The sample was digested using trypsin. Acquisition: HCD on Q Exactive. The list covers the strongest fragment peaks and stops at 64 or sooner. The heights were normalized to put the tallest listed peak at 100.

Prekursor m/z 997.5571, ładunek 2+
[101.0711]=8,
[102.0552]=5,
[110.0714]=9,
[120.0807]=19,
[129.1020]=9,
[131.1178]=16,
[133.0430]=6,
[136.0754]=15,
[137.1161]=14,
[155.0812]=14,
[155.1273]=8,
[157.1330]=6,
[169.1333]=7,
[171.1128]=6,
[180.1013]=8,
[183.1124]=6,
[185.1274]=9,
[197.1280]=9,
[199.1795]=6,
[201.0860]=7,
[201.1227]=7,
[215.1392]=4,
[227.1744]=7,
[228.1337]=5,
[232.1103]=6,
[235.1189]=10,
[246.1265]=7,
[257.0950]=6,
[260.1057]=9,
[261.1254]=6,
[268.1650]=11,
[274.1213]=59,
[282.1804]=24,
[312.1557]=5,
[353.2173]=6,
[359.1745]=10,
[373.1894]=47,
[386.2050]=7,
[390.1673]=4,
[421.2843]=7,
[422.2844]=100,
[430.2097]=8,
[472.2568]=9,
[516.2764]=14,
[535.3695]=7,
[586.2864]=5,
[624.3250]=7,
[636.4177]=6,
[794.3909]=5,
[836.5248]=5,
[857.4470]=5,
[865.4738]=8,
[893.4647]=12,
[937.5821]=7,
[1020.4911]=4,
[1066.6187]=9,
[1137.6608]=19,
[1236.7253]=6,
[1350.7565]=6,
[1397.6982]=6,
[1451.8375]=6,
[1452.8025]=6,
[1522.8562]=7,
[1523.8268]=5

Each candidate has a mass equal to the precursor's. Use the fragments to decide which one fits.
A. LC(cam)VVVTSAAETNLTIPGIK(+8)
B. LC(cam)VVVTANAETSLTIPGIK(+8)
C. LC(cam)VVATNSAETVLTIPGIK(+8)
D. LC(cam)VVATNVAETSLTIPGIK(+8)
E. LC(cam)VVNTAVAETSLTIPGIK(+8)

D, peptide LC(cam)VVATNVAETSLTIPGIK(+8).

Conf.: 99%
Fragment ions:
  102.06 E immonium
  133.04 C(cam) immonium
  137.12 y1-H2O+
  155.08 PG internal
  155.13 y1+
  171.11 VA internal
  183.11 SL-H2O internal
  197.13 LT-H2O internal
  201.09 AE internal
  201.12 SL internal
  215.14 LT internal
  232.11 C(cam)V-CO internal
  246.13 a2+
  260.11 C(cam)V internal
  268.17 IPG internal
  274.12 b2+
  359.17 C(cam)VV internal
  373.19 b3+
  386.21 VATN internal
  422.28 y4+
  430.21 C(cam)VVA internal
  472.26 b4+
  535.37 y5+
  636.42 y6+
  836.52 y8+
  857.45 b8+
  937.58 y9+
  1066.62 y10+
  1137.66 y11+
  1236.73 y12+
  1350.76 y13+
  1451.84 y14+
  1522.86 y15+